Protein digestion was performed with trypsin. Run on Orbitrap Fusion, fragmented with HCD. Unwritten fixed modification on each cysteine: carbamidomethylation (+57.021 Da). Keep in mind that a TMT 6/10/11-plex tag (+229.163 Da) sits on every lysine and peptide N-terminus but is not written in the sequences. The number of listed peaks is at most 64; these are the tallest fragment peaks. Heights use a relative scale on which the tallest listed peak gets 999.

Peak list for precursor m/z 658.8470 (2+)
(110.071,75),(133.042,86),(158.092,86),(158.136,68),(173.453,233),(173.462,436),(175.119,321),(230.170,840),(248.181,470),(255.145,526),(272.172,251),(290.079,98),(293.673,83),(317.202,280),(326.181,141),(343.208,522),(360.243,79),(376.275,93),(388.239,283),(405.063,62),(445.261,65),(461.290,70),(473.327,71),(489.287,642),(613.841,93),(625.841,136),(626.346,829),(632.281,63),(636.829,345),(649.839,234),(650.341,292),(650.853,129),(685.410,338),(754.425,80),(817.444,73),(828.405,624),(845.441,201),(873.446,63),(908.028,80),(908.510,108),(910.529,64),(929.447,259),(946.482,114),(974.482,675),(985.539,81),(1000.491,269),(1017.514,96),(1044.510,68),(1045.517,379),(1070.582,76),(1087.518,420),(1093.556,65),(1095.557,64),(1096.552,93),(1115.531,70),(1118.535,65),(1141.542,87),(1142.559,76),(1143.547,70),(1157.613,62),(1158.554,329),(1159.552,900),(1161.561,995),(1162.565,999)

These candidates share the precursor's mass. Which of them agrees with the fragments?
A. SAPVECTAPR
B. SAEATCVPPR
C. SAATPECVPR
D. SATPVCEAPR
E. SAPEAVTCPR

Answer: D

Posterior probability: 99%
Labelled peaks: whole tag 230.170, b7 974.482, b3 489.287, y7 828.405, y2-NH3 255.145, y3 343.208, b8 1045.517, b5 685.410, y1 175.119, parent-H2O²⁺ iso1 650.341, b2 388.239, b1 317.202, y9 1000.491, y8 929.447, y2 272.172, parent-H2O²⁺ 649.839, b6 845.441, y3-NH3 326.181, a7 946.482, internal CE 290.079, imm C(cam) 133.042, y1-NH3 158.092, a2 360.243, b9 1142.559, a6 817.444, a3 461.290, y5 632.281